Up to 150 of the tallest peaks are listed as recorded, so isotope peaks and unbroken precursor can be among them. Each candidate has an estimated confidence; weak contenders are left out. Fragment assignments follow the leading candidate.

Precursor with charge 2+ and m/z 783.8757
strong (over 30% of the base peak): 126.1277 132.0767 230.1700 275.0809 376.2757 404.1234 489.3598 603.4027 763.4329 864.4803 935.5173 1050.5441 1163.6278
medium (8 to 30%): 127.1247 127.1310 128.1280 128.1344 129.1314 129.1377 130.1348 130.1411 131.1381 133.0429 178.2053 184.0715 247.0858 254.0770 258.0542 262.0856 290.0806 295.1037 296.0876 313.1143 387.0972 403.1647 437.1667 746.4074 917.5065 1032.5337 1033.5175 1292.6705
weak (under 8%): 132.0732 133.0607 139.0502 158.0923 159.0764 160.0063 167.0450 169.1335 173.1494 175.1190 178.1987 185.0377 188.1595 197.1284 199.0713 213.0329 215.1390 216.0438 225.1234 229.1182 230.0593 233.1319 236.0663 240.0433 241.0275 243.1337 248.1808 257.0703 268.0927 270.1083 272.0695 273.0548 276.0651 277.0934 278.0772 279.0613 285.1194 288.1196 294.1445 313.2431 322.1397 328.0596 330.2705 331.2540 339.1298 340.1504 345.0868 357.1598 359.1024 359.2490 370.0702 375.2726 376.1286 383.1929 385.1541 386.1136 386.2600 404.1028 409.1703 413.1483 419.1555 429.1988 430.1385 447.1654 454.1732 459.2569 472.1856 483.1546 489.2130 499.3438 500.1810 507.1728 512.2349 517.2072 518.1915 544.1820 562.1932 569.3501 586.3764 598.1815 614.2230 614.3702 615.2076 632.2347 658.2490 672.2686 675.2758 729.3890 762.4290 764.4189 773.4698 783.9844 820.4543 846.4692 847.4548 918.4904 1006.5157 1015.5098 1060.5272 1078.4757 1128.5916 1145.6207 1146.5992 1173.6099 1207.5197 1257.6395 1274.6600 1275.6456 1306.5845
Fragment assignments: reporter ion 126.1277, reporter ion 127.1247, reporter ion 127.1310, reporter ion 128.1280, reporter ion 128.1344, reporter ion 129.1314, reporter ion 129.1377, reporter ion 130.1348, reporter ion 130.1411, reporter ion 131.1381, imm C(cam) 133.0429, internal-EL-28 215.1390, internal-EL-18 225.1234, internal-LD 229.1182, intact tag 230.1700, internal-EL 243.1337, a2 247.0858, b2-18 257.0703, b2-17 258.0542, internal-TC[Carbamidomethyl] 262.0856, internal-DAT-18 270.1083, internal-C[Carbamidomethyl]E-18 272.0695, b2 275.0809, internal-DAT 288.1196, internal-C[Carbamidomethyl]E 290.0806, y1-17 359.2490, a3 376.1286, y1 376.2757, internal-C[Carbamidomethyl]EL-18 385.1541, b3-18 386.1136, b3-17 387.0972, internal-C[Carbamidomethyl]EL 403.1647, b3 404.1234, internal-ELDA 429.1988, internal-ATC[Carbamidomethyl]N 447.1654, y6-18^2 459.2569, a4 489.2130, y2 489.3598, b4-17 500.1810, b4 517.2072, internal-C[Carbamidomethyl]ELD 518.1915, y3-17 586.3764, y3 603.4027, b5-18 614.2230, b5-17 615.2076, b5 632.2347, y4-17 746.4074, y4 763.4329, y5-18 846.4692, y5-17 847.4548, y5 864.4803, y6-18 917.5065, y6-17 918.4904, y6 935.5173, y7-18 1032.5337, y7-17 1033.5175, y7 1050.5441, y8-18 1145.6207, y8-17 1146.5992, y8 1163.6278, y9-18 1274.6600, y9-17 1275.6456, y9 1292.6705
Leading candidate: NC[Carbamidomethyl]ELDATC[Carbamidomethyl]NIK[TMT6plex]
Certainty: 99%
Not ruled out: none close
Chemical formula: C60[13C]4H108N17[15N]O23S2; Calculated mass: 1565.7381 Da; Precursor mass error: -0.8 ppm; Matched intensity: 75%; Bonds covered: 9 of 10

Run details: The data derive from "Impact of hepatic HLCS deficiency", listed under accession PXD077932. Organism: Mus musculus. Enzymatic digestion was performed using trypsin. Instrument: Orbitrap Fusion Lumos (fragmentation by HCD).